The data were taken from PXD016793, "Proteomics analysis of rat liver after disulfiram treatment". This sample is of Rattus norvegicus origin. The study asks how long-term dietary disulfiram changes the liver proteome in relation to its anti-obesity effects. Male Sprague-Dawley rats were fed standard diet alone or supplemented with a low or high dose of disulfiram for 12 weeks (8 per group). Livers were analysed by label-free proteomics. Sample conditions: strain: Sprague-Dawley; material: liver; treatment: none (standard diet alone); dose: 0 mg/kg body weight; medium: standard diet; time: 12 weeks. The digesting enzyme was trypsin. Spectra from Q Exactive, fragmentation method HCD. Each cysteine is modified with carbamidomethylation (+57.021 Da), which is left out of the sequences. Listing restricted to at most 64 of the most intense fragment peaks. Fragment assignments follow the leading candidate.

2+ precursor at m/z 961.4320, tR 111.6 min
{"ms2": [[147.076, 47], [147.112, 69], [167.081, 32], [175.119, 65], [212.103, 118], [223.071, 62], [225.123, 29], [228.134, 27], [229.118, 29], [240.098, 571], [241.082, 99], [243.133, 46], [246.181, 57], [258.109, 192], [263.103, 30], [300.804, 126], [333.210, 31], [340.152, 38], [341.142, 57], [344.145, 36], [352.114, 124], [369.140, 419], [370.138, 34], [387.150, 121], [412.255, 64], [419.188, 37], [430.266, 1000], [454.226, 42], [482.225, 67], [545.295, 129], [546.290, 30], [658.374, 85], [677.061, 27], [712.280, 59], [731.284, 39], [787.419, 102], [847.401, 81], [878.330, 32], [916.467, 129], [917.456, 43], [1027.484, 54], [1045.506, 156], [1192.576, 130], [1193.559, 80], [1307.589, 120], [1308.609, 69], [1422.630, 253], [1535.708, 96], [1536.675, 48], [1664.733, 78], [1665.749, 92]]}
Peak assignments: 147.112 [y_1 +K]; 246.181 [y_2 +V]; 333.210 [y_3 +S]; 430.266 [y_4 +P]; 545.295 [y_5 +D]; 658.374 [y_6 +L]; 787.419 [y_7 +E]; 916.467 [y_8 +E]; 1045.506 [y_9 +E]; 1192.576 [y_10 +F]; 1307.589 [y_11 +D]; 1422.630 [y_12 +D]; 1535.708 [y_13 +L]; 1664.733 [y_14 +E]; 258.109 [b_2 +EQ]; 387.150 [b_3 +E]; 412.255 [y_4-H2O]; 1027.484 [y_9-H2O]; 240.098 [b_2-H2O]; 241.082 [b_2-NH3]; 369.140 [b_3-H2O]; 482.225 [b_4-H2O]; 712.280 [b_6-H2O]; 225.123 [int(EL-H2O)]; 229.118 [int(LD)]; 243.133 [int(EL)]; 263.103 [int(DF)]; 344.145 [int(LDD)]; 1665.749 [y_14 iso1]
Peptide: EQELDDFEEELDPSVK
Confidence: very strong
Monoisotopic mass: 1920.8476 Da | Precursor mass error: +0.9 ppm | Share of listed intensity explained: 77% | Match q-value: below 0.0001